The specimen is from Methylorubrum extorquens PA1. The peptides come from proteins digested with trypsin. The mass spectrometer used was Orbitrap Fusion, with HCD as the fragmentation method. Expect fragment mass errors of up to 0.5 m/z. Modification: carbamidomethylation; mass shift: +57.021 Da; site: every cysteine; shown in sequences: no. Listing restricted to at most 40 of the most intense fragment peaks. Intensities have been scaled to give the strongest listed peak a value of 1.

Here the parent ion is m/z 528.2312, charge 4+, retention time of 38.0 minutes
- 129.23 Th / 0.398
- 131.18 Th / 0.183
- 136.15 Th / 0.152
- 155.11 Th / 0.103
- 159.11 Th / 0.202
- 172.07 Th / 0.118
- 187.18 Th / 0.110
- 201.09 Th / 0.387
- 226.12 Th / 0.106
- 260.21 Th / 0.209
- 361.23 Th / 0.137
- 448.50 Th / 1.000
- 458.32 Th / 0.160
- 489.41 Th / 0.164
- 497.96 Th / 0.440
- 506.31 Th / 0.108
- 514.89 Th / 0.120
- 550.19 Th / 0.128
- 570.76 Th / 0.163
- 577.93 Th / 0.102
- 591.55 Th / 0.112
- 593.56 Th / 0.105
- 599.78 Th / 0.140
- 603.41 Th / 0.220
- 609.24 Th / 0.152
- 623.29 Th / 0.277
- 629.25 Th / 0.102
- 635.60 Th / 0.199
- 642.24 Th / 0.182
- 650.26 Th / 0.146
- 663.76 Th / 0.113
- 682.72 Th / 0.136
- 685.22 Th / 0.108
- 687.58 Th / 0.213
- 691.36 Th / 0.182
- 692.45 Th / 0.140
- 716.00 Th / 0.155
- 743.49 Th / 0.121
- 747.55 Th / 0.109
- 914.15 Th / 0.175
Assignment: NGNDAEQHFSDYGWKEGR [90%]
Chemical formula: C90H124N28O32 | Mass error: +1.0 ppm | Bonds covered: 7 of 17 | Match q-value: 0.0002 | Precursor neutral mass: 2108.896 Da | Order not shown by the fragments: N1-G2, A5-Q7, H8-D11, Y12-W14, E16-R18
Peak labels: 136.15 [Imm-Y], 155.11 [b2-NH3], 159.11 [Imm-W], 172.07 [b2], 201.09 [b4^2+], 361.23 [y3], 448.50 [y7^2+], 489.41 [y4], 497.96 [y12-H2O^3+ or b9-H2O^2+], 570.76 [y14^3+], 609.24 [y15^3+], 691.36 [y11^2+]